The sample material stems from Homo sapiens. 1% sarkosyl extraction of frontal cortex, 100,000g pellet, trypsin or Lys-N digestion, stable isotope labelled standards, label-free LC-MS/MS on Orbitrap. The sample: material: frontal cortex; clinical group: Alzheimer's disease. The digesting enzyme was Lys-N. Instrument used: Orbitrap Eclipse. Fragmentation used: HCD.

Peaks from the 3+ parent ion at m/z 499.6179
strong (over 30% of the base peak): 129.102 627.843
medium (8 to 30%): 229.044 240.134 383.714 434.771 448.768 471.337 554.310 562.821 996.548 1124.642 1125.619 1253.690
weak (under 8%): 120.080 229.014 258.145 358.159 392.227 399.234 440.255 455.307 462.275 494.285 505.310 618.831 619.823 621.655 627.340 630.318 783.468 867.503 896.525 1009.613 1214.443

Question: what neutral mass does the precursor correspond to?
1495.832 Da [(m/z − 1.00728) × 3].

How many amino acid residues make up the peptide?
12 amino acid residues.

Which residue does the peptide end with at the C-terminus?
Proline, symbol P.

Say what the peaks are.
mz,ion
562.821,b9++
240.134,b2-H2O
1124.642,b9
383.714,b6-NH3++
554.310,b9-NH3++
1253.690,b10
448.768,b7++
627.340,b10++
440.255,b7-NH3++
896.525,b7
258.145,b2
1009.613,b8
618.831,b10-NH3++
505.310,b8++
358.159,int LDE
399.234,int EIR
392.227,b6++

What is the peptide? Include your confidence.
1. KEIRQQILDEKP 0.99